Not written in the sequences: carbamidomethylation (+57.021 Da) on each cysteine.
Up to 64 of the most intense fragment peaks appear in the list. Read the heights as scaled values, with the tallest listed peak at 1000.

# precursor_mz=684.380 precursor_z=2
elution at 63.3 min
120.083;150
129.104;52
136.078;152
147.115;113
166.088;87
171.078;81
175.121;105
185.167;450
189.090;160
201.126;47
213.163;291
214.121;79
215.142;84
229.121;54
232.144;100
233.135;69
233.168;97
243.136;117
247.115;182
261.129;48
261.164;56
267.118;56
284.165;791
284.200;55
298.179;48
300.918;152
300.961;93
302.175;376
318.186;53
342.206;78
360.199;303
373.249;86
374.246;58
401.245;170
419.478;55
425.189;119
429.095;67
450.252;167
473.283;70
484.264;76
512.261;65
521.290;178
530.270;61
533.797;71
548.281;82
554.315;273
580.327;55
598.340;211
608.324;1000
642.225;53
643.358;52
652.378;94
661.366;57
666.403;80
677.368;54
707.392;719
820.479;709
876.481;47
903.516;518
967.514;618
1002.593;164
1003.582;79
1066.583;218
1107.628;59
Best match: STLVM[Oxidation]LVSAFAGR (firm)
Modified residues: oxidation on M5; Calculated monoisotopic mass: 1366.7279 Da; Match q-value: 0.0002; From protein: S-adenosylmethionine:tRNA ribosyltransferase-isomerase (queA, A0AAW8RC43); Taxon: Carnobacterium divergens; Observed mass: 1366.745 Da; Order not shown by the fragments: S1-T2, F10-A11
Peak labels: Imm-F at 120.083, b2-H2O at 171.078, y1 at 175.121, int LV-CO at 185.167, b2 at 189.090, int LV at 213.163, int TL at 215.142, y2 at 232.144, int M[Oxidation]L-CO at 233.135, int VM[Oxidation] at 247.115, int M[Oxidation]L at 261.129, b3-H2O at 284.165, b3 at 302.175, int LVM[Oxidation] at 360.199, a4 at 373.249, b4 at 401.245, y4 at 450.252, int LVM[Oxidation]L at 473.283, y9++ at 484.264, y5 at 521.290, b5-H2O at 530.270, y10++ at 533.797, b5 at 548.281, y6 at 608.324, b6-H2O at 643.358, p-CH4SO++ at 652.378, b6 at 661.366, y7 at 707.392, y8 at 820.479, y9-CH4SO at 903.516, y9 at 967.514, y10-CH4SO at 1002.593, y10 at 1066.583

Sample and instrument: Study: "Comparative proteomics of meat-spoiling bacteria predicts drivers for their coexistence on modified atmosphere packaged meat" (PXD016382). Sample conditions: material: bacterial cells; medium: meat simulation medium; time: exponential growth phase. enzyme=trypsin. Instrument used: Q Exactive HF-X. Fragmentation used: HCD.